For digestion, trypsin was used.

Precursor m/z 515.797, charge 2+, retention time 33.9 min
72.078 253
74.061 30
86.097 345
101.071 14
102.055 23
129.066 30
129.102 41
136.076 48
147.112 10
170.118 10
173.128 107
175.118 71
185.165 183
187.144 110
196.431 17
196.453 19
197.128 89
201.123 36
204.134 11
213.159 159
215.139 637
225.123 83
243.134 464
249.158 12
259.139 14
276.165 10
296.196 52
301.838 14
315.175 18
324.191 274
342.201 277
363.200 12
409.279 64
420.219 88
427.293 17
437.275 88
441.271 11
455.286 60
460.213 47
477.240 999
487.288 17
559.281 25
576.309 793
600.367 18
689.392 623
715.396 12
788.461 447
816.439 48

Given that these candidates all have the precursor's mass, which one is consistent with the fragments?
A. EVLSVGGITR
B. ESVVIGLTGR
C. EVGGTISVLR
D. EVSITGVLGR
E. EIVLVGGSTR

Chosen: E (EIVLVGGSTR). How many b and y ions match? 4 for A, 1 for B, 1 for C, 1 for D and 11 for E.

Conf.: high
Annotation:
477.240  y5
576.309  y6
215.139  a2
689.392  y7
243.134  b2
788.461  y8
86.097  immonium L/I
342.201  b3
324.191  b3-H2O
185.165  int IV-CO
213.159  int IV
420.219  y4
437.275  b4-H2O
225.123  b2-H2O
175.118  y1
455.286  b4
460.213  y5-NH3
74.061  immonium T
559.281  y6-NH3
102.055  a1
427.293  a4
259.139  y2-NH3
363.200  y3
276.165  y2